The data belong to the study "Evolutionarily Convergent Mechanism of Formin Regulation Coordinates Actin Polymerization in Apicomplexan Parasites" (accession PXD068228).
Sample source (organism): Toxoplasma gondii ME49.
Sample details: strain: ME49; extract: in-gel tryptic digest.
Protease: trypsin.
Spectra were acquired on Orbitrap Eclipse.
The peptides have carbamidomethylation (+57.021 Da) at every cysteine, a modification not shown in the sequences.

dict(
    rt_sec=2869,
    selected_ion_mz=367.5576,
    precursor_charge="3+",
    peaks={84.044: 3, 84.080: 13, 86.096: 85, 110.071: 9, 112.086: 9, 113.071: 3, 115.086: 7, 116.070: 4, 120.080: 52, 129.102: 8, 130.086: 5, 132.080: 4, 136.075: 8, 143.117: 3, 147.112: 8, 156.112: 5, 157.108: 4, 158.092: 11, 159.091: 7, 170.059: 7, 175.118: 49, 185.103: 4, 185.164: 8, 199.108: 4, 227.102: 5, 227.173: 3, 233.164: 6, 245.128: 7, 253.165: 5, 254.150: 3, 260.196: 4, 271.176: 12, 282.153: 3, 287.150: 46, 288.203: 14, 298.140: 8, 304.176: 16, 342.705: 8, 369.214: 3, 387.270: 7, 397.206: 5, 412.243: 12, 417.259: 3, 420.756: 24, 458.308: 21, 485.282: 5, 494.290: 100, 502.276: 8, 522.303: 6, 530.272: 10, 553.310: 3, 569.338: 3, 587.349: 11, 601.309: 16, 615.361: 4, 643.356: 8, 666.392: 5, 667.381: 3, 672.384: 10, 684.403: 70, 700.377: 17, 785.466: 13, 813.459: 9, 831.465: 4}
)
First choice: LFRPEAVLR (prob. 0.99)
Modified residues: none
Monoisotopic mass: 1099.6502 Da
Precursor mass error: +0.7 ppm
Intensity explained: 71%
Backbone bonds with an ion: 8 of 8
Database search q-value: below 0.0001
Residues whose order the peaks leave open: none
Peak identities:
84.04,imm(E-H2O)
86.10,imm(L/I)
112.09,imm(R-NH3)
120.08,imm(F)
157.11,y1-H2O
158.09,y1-NH3
175.12,y1
199.11,internal PE-CO
227.10,internal PE
233.16,a2
271.18,y2-NH3
288.20,y2
298.14,internal PEA
304.18,internal FR
342.71,y6^2
387.27,y3
397.21,internal PEAV
412.24,y7-NH3^2
417.26,b3
420.76,y7^2
458.31,y4
485.28,y8-H2O^2
494.29,y8^2
530.27,internal FRPE
569.34,y5-H2O
587.35,y5
615.36,a5
643.36,b5
666.39,y6-H2O
667.38,y6-NH3
684.40,y6
785.47,a7
813.46,b7